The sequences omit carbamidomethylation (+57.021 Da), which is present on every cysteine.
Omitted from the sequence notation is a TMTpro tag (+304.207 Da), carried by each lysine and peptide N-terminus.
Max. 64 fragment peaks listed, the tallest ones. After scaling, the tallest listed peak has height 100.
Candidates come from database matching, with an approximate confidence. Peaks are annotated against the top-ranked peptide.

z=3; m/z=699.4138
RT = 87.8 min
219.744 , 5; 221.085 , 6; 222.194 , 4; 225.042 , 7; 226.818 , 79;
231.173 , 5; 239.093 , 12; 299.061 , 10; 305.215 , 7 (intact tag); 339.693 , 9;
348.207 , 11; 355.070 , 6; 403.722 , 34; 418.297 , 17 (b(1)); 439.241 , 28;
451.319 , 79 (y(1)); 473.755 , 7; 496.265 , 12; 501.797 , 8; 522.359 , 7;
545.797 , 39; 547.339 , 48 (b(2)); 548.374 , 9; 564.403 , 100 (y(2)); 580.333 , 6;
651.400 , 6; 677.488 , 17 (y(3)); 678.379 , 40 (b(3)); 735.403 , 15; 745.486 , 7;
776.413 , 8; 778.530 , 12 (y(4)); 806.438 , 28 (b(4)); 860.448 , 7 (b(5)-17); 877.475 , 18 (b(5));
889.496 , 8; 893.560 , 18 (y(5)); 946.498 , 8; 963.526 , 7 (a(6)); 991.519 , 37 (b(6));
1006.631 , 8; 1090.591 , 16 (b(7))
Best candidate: IEMQANVIDTLIK - 99%
Mods: only the fixed ones
Calculated mass: 2095.2208 Da
Mass error: -0.6 ppm
Bonds covered: 12 of 12
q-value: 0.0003
Neutral mass: 2095.220 Da

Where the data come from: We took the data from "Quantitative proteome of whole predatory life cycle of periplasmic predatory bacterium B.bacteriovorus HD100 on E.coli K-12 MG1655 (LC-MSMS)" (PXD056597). The sample comes from Bdellovibrio bacteriovorus HD100. The sample: strain: HD100 and K-12 MG1655; material: cell pellet; genotype: wild type; medium: Ca/HEPES buffer. Protein digestion was performed with trypsin. Which instrument? Orbitrap Fusion Lumos.